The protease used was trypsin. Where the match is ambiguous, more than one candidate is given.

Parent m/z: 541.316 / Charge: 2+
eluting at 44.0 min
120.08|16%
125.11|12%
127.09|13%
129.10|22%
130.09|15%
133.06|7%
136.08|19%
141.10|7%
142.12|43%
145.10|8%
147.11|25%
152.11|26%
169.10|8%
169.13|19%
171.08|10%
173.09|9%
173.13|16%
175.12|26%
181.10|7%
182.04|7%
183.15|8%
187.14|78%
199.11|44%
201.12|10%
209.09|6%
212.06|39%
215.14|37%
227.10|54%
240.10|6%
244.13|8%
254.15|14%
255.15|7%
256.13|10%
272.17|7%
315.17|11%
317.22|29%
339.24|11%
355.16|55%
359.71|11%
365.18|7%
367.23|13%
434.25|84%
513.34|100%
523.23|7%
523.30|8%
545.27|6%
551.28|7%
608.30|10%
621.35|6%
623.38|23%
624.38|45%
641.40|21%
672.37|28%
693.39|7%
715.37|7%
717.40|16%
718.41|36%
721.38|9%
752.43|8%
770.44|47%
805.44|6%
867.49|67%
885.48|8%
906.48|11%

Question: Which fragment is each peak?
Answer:
* 147.11 = y1+
* 317.22 = y3+
* 513.34 = y5+
* 641.40 = y6+
* 770.44 = y7+
* 867.49 = y8+
* 434.25 = y8++
* 215.14 = b2+
* 129.10 = y1-H2O+
* 130.09 = y1-NH3+
* 624.38 = y6-NH3+
* 752.43 = y7-H2O+
* 551.28 = b5-H2O+
* 187.14 = a2+
* 181.10 = int. TP-H2O
* 199.11 = int. TP
* 209.09 = int. PE-H2O
* 227.10 = int. PE
* 254.15 = int. PVG
* 355.16 = int. PEQ
* 367.23 = int. PVGL
* 608.30 = int. PEQPVG

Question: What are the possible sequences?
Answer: LTPEQPVGLK (0.99)

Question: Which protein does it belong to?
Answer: glutamine--tRNA ligase (PTSG_02371, F2U204, Salpingoeca rosetta), residues 630 to 639.

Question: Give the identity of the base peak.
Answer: The m/z 513.34 peak is y5+, meaning the last 5 residues (PVGLK), charge 1+.

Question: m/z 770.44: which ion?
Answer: What appears at m/z 770.44 is y7+, namely the last 7 residues (EQPVGLK), charge 1+.